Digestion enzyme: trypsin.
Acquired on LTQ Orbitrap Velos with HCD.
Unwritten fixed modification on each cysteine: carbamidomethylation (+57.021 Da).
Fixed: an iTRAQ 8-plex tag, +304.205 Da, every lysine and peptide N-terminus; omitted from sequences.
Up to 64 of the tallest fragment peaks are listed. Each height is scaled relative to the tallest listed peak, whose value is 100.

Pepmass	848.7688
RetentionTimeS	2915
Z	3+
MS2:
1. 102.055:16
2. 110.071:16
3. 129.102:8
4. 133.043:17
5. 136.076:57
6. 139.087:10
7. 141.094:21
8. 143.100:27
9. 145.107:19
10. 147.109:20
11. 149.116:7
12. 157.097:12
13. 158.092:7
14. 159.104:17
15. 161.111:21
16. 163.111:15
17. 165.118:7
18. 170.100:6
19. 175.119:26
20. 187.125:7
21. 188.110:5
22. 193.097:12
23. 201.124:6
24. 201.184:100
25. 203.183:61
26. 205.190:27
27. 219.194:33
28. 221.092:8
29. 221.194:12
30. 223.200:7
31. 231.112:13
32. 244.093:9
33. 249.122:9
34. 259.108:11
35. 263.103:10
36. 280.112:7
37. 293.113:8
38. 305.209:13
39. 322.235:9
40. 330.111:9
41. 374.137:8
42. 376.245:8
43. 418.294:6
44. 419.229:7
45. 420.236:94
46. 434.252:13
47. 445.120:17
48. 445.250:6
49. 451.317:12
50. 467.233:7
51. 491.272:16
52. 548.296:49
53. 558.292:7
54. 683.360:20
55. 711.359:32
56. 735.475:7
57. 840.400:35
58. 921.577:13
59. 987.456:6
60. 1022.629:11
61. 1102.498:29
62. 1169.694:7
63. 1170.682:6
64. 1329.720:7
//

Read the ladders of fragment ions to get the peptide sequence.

In neutral form, the 3+ precursor at m/z 848.7688 has a mass of 2543.285 Da.

In the y series, reading runs from the C-terminus and begins at water plus a proton (19.018):
y1 175.119: +156.101 = R
y3 735.475: +560.356 = tentatively K(+304.21) + Q, order unknown
y5 921.577: +186.102 = tentatively S + V, order unknown
y6 1022.629: +101.052 = T
y7 1169.694: +147.065 = F
y8 1329.720: +160.026 = C(+57.02)
The whole peptide (MH+) lies 1214.57 above the last y ion, matching an unresolved gap

b series, N-terminal end first, starting from the mass of a proton (1.007):
b1 420.236: +419.229 = D with the terminal +304.21
b2 491.272: +71.036 = A
b3 548.296: +57.024 = G
b4 711.359: +163.063 = Y
b5 840.400: +129.041 = E
b6 987.456: +147.056 = F
b7 1102.498: +115.042 = D

b 1102.498 plus y 1329.720 differs from the neutral mass plus two protons by 113.08 = L/I

Result: DAGYEFDLCFT(186.102 Da)(560.356 Da)R, incomplete where a mass is shown. I and L are not distinguished.

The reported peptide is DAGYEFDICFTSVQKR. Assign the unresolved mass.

SV weighs 186.100, for the gap of 186.102.
QK[iTRAQ8plex] weighs 560.359, for the gap of 560.356.
Peptide mass: 2543.294 Da (calculated).

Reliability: almost certain
Marked peaks: y1 = 175.119 | y3 = 735.475 | y5 = 921.577 | y6 = 1022.629 | y7 = 1169.694 | y8 = 1329.720 | b1 = 420.236 | b2 = 491.272 | b3 = 548.296 | b4 = 711.359 | b5 = 840.400 | b6 = 987.456 | b7 = 1102.498 | y1-NH3 = 158.092 | a4 = 683.360 | immonium E = 102.055 | immonium C(cam) = 133.043 | immonium Y = 136.076 | whole tag = 305.209 | y7 iso1 = 1170.682